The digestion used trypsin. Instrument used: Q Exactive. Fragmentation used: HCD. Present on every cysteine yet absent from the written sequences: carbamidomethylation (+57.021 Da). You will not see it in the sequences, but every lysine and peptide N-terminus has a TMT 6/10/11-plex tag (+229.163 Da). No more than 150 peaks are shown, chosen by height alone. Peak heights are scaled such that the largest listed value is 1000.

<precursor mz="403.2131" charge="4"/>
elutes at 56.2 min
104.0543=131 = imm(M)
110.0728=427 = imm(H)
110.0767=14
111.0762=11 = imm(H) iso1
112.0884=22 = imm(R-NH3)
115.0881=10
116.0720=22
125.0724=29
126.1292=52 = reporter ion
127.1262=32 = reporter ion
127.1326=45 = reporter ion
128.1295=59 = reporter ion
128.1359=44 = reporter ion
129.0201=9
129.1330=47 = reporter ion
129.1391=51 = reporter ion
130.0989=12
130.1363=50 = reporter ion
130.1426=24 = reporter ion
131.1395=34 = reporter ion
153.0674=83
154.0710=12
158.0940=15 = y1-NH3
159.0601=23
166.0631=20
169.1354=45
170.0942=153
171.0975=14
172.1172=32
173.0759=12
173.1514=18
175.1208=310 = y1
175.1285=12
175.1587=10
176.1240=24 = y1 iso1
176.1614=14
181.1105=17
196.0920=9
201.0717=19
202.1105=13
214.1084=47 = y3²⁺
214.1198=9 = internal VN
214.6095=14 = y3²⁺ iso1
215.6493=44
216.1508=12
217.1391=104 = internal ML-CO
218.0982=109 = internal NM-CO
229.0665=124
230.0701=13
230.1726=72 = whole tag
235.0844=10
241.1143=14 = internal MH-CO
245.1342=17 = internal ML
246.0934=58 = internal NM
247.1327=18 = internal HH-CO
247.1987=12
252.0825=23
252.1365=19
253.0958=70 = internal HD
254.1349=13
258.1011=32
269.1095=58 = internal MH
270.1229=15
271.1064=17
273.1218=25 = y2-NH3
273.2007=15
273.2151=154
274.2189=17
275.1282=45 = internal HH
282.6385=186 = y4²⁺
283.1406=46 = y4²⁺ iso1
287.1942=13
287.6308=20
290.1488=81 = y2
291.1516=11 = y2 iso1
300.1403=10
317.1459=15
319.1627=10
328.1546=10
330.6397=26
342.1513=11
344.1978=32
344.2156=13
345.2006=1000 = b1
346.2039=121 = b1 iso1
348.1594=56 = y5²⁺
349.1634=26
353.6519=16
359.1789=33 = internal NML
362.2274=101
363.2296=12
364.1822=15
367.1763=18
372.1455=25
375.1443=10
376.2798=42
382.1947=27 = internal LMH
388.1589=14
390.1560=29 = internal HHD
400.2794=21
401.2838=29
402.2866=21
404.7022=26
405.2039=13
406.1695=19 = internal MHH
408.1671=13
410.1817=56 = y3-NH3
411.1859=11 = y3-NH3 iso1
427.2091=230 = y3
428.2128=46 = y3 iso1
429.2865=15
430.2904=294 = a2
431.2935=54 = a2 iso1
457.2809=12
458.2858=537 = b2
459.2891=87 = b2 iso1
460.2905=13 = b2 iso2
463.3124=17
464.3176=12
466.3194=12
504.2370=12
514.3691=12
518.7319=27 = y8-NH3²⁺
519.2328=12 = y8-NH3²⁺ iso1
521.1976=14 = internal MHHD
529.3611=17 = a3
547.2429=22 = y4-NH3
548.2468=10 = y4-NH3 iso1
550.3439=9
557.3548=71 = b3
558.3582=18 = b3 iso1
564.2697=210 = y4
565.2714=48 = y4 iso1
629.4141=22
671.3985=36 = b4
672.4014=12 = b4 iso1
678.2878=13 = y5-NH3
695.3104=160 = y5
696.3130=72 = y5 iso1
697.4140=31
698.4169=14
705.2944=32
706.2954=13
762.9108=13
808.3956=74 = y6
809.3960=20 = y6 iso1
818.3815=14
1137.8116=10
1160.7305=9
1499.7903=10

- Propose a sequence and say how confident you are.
  DIVNMLMHHDR, 99%

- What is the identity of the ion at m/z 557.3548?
  That peak, m/z 557.3548, is b3: the first 3 residues (DIV), charge 1+.